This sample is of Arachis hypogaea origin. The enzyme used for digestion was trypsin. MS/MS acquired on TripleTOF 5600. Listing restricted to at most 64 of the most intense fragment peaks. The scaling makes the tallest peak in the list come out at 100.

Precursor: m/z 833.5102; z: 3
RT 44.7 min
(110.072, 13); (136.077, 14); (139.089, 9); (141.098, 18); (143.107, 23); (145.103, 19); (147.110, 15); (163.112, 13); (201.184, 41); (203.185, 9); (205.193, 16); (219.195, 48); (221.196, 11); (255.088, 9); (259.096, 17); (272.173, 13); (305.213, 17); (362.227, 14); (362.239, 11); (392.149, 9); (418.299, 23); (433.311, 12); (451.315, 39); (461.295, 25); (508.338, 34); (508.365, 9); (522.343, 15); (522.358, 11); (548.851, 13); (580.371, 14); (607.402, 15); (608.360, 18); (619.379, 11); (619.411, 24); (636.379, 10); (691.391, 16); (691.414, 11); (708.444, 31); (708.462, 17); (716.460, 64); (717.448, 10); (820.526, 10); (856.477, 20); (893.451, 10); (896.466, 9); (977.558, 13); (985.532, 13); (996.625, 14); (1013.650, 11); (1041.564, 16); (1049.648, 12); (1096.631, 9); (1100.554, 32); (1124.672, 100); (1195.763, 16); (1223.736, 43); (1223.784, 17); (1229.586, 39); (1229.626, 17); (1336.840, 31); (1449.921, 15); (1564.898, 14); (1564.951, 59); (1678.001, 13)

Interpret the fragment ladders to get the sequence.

Precursor at m/z 833.5102 and 3+, hence neutral mass 2497.509 Da.

y ladder, read from the C-terminal end, beginning with water plus a proton (19.018):
y1 451.315: +432.297 = K(+304.21)
y2 508.338: +57.023 = G
y3 607.402: +99.064 = V
y4 708.462: +101.060 = T
y? 1049.648: +341.186 = an open gap
The whole peptide (MH+) lies 1448.87 above the last y ion, matching an open gap

b ions: N-terminus first, starting mass one proton (1.007):
b? 996.625: +995.618 = an open gap
b? 1124.672: +128.047 = Q
b? 1223.736: +99.064 = V
b? 1336.840: +113.104 = L/I
b? 1449.921: +113.081 = L/I
b? 1564.951: +115.030 = D

Across the two ladders, b 1564.951 to the complement of y 708.462: 226.11 = a gap (could be E + P, in either order)

Sequence with mass gaps: <gap 995.618>QVLLD<gap 226.11>TVGK[iTRAQ8plex]. Read L as L or I.

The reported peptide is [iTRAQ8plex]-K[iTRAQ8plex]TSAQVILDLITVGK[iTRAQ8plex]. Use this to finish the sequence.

995.618: [iTRAQ8plex]-K[iTRAQ8plex]TSA, 995.623 by calculation
226.11: LI, 226.168 by calculation
The whole peptide comes to 2497.561 Da, against 2497.509 measured.

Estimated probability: 99%
Explained peaks:
1124.672: b5
716.460: b8-H2O²⁺
1564.951: b9
1223.736: b6
451.315: y1
508.338: y2
1336.840: b7
708.462: y4
305.213: tag ion
1195.763: a6
607.402: y3
1449.921: b8
996.625: b4
1049.648: y7